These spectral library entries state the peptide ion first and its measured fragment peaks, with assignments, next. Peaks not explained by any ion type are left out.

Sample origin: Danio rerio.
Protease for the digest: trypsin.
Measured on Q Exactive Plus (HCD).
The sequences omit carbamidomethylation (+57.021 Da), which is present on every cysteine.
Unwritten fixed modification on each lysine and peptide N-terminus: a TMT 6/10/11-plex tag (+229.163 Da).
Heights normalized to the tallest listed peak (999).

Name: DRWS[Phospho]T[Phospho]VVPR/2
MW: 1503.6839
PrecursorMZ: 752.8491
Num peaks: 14
112.087 148 imm. R-NH3
175.119 470 y1
230.170 305 intact tag
254.160 185 y2-H2O
255.145 209 y2-NH3
272.171 999 y2
345.196 153 b1
371.239 343 y3
470.307 222 y4
501.296 113 b2
553.343 139 y5-H3PO4
703.858 807 p-H3PO4(2+)
756.395 161 b4-H3PO4
1135.546 100 b7-H3PO4
Confidence in the match: almost certain

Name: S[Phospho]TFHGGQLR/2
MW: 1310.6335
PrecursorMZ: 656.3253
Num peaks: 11
101.071 47 imm. Q
110.071 193 imm. H
112.087 65 imm. R-NH3
175.118 207 y1
230.169 304 intact tag
397.167 32 b1
463.736 31 b7-H3PO4(2+)
530.304 57 y5
607.333 999 p-H3PO4(2+)
667.360 39 y6
915.478 44 y8
Confidence in the match: almost certain